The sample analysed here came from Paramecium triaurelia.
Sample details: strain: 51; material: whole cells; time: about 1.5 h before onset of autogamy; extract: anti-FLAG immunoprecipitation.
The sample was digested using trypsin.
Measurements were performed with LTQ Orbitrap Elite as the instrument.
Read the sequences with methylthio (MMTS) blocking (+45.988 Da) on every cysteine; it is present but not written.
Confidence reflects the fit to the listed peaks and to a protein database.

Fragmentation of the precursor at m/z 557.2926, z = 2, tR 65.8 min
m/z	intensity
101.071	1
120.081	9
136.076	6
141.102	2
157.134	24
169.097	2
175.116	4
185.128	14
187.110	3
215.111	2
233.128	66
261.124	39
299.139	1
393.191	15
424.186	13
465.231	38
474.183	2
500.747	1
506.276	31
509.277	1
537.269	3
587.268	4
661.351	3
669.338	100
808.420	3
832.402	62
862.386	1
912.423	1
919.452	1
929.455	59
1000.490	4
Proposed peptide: LAPYYIMSR - near certain, 99%
Elemental formula: C52H80N12O13S
Precursor error: +1.6 ppm
Share of listed intensity explained: 94%
Cleavages seen: 7 of 8
Precursor neutral mass: 1112.571 Da
Ion assignments:
136.08 Y immonium
141.10 internal AP-CO
157.13 a2
169.10 internal AP
175.12 y1
185.13 b2
233.13 internal PY-CO
261.12 internal PY
393.19 y3
424.19 internal PYY
465.23 y7(2+)
500.75 y8(2+)
506.28 y4
537.27 internal PYYI
669.34 y5
832.40 y6
912.42 y7-NH3
929.46 y7
1000.49 y8